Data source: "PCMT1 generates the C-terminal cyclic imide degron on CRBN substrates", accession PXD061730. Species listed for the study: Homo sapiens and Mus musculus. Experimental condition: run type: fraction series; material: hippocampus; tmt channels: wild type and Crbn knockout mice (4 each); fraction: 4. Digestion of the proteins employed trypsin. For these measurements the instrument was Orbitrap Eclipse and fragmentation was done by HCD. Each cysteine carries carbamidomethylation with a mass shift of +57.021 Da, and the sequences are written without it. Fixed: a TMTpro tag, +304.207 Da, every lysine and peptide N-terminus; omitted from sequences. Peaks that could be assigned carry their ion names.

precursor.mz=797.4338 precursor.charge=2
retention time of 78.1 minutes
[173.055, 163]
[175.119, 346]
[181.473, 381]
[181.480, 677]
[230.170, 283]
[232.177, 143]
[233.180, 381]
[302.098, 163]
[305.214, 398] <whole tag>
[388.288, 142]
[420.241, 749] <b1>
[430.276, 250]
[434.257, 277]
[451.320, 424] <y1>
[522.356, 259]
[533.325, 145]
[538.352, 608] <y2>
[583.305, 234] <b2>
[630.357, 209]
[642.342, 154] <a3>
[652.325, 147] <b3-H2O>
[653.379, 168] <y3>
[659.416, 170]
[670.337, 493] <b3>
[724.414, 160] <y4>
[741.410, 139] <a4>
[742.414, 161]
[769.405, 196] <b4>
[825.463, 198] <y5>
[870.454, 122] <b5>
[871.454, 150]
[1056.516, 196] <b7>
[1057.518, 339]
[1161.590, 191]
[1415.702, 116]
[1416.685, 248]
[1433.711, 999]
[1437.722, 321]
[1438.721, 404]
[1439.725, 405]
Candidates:
1. DYSVTAN[Deamidated]SK, probability 99%
Molecular formula: C57[13C]14H114N12[15N]4O24; Calculated mass: 1592.8543 Da; Mass error: -0.8 ppm; Explained intensity: 37%; Bond coverage: 8 of 8; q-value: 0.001; Residues whose order the peaks leave open: none